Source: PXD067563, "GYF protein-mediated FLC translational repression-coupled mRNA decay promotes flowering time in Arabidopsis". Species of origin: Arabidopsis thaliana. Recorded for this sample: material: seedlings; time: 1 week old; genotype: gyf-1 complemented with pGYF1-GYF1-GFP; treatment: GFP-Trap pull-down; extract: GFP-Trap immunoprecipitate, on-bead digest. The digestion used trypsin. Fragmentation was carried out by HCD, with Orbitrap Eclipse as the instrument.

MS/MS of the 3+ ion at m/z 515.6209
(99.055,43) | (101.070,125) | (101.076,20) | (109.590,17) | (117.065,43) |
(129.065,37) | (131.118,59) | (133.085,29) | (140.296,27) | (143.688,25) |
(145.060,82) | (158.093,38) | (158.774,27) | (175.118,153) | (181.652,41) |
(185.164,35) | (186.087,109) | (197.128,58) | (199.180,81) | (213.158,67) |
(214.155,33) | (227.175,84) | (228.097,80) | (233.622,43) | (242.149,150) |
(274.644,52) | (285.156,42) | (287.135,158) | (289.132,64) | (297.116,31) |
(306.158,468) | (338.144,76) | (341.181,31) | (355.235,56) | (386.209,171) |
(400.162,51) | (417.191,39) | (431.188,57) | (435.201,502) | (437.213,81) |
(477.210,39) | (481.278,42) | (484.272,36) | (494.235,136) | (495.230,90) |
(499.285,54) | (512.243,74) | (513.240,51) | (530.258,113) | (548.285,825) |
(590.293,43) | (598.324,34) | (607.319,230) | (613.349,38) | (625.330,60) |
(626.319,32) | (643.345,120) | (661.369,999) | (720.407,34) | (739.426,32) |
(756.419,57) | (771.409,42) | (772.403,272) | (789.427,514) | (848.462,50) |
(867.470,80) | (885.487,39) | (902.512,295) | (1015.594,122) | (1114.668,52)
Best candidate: GSTGQVLLQLLEMR - very strong, 99%
PTMs: none | Formula: C66H117N19O21S | Mass error: +1.1 ppm | Intensity explained: 79% | Source protein: Small ribosomal subunit protein uS4c (rps4, P56799) | Organism: Arabidopsis thaliana | Neutral mass: 1543.841 Da | Residues the ladder does not order: G1-S2, T3-Q5
Labelled peaks: 101.070 -> immonium Q; 117.065 -> a2; 145.060 -> b2; 158.093 -> y1-NH3; 175.118 -> y1; 185.164 -> internal VL-CO; 186.087 -> internal GQ; 199.180 -> internal LL-CO; 213.158 -> internal VL; 214.155 -> internal LQ-CO; 227.175 -> internal LL; 228.097 -> b3-H2O; 242.149 -> internal LQ; 274.644 -> y4++; 285.156 -> internal GQV; 287.135 -> internal TGQ; 289.132 -> y2-NH3; 306.158 -> y2; 355.235 -> internal LLQ; 386.209 -> y6-H2O++; 417.191 -> y3-H2O; 431.188 -> b5; 435.201 -> y3; 512.243 -> b6-H2O; 530.258 -> b6; 548.285 -> y4; 613.349 -> y10-NH3++; 625.330 -> b7-H2O; 626.319 -> b7-NH3; 643.345 -> b7; 661.369 -> y5; 756.419 -> b8; 771.409 -> y6-H2O; 772.403 -> y6-NH3; 789.427 -> y6; 885.487 -> y7-NH3; 902.512 -> y7; 1015.594 -> y8; 1114.668 -> y9